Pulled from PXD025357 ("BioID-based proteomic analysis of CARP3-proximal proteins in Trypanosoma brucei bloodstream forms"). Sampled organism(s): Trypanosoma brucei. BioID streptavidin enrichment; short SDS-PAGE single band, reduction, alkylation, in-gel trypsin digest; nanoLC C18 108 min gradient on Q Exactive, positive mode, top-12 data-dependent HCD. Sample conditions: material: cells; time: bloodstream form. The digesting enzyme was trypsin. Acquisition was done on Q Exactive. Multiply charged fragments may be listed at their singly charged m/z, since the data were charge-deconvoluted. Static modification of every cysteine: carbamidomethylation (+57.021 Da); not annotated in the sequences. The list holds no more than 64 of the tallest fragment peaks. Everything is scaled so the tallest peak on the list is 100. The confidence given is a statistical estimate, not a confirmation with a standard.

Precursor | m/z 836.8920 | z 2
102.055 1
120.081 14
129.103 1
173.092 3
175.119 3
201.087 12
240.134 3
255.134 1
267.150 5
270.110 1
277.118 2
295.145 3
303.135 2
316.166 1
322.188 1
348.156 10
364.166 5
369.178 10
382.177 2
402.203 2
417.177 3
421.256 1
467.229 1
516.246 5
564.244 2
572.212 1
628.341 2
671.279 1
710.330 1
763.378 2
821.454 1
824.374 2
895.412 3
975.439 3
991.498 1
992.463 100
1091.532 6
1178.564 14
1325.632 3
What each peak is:
175.119,y1
322.188,y2
421.256,y3
710.330,y5
824.374,y6
895.412,y7
992.463,y8
1091.532,y9
1178.564,y10
1325.632,y11
201.087,b2
348.156,b3
975.439,y8-NH3
564.244,b5-H2O
173.092,a2
267.150,int FF-CO
277.118,int EF
295.145,int FF
364.166,int FFS-H2O
382.177,int FFS
572.212,int PANCE
671.279,int PANCEV
102.055,imm(E)
120.081,imm(F)
ID: AEFFSVPANCEVFR (confidence 99%)
Mods: only the fixed ones
Formula: C76H109N19O22S
Calculated mass: 1671.7715 Da
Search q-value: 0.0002
Organism: Trypanosoma brucei
Neutral mass: 1671.769 Da